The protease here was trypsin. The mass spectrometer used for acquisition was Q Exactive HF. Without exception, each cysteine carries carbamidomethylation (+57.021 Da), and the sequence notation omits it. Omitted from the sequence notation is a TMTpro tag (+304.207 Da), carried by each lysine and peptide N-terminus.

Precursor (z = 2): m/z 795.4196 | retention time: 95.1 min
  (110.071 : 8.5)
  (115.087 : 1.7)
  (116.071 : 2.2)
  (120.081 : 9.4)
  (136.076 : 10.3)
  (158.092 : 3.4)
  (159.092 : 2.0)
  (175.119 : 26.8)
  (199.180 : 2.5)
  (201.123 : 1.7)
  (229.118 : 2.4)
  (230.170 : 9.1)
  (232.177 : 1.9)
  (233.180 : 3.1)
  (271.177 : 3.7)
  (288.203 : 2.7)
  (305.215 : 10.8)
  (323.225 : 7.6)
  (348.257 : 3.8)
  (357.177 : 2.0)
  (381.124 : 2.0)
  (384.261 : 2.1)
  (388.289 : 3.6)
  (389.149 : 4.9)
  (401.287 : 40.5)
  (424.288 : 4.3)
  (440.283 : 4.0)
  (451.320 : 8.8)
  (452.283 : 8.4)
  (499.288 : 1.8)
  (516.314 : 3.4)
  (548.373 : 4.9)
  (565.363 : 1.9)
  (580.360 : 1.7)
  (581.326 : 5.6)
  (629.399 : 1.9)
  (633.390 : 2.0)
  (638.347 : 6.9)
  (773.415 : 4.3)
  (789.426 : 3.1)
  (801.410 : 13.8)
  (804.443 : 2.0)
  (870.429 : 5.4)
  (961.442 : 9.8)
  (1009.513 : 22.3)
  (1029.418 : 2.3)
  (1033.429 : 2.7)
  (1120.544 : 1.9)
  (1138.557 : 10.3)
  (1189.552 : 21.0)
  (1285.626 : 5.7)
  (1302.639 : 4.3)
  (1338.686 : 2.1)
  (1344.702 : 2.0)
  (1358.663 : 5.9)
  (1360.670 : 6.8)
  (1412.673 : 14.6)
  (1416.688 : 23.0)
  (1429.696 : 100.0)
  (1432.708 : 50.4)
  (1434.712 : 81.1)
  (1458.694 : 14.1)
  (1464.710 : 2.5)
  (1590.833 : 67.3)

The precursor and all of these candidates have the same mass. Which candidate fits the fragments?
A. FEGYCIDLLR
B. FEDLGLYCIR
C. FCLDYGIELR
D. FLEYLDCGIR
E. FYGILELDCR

FEGYCIDLLR, listed as A. Matched b and y ions stand at 15 for A, 7 for B, 5 for C, 6 for D and 3 for E.

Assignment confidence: 99%
Fragment ions:
- imm. F, 120.081
- imm. Y, 136.076
- y1-NH3, 158.092
- y1, 175.119
- y2-NH3, 271.177
- y2, 288.203
- intact tag, 305.215
- internal-GYC, 381.124
- y3-NH3, 384.261
- internal-CID, 389.149
- y3, 401.287
- a1, 424.288
- b1, 452.283
- y4-NH3, 499.288
- y4, 516.314
- b2, 581.326
- y5, 629.399
- b3, 638.347
- a4, 773.415
- y6, 789.426
- b4, 801.410
- b5, 961.442
- y8, 1009.513
- y9-H2O, 1120.544
- y9, 1138.557
- b7, 1189.552
- b8, 1302.639